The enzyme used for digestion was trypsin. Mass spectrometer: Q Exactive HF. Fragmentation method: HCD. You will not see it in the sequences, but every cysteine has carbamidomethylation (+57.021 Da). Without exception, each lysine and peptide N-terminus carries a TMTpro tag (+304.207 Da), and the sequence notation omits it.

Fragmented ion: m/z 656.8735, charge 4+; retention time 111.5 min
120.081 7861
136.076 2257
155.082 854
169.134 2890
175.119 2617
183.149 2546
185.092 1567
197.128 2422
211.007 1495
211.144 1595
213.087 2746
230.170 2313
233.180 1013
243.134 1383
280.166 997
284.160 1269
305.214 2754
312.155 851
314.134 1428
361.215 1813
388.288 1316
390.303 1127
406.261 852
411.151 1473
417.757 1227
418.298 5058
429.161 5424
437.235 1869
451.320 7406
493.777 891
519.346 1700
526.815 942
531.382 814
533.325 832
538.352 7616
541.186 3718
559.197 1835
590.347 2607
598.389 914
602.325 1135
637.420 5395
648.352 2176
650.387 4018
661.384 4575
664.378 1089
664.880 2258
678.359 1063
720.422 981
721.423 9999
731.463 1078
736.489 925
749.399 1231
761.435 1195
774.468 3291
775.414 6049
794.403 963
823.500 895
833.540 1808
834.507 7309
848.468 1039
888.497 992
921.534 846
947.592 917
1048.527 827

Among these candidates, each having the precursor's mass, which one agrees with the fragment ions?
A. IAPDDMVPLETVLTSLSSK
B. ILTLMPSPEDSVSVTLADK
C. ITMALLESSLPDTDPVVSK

C, i.e. ITMALLESSLPDTDPVVSK.

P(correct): 99%
Assignments:
451.320 → y_1
538.352 → y_2
637.420 → y_3
736.489 → y_4
833.540 → y_5
418.298 → b_1
519.346 → b_2
650.387 → b_3
721.423 → b_4
834.507 → b_5
947.592 → b_6
390.303 → a_1
312.155 → int DPV
314.134 → int PDT
429.161 → int PDTD
305.214 → cleaved tag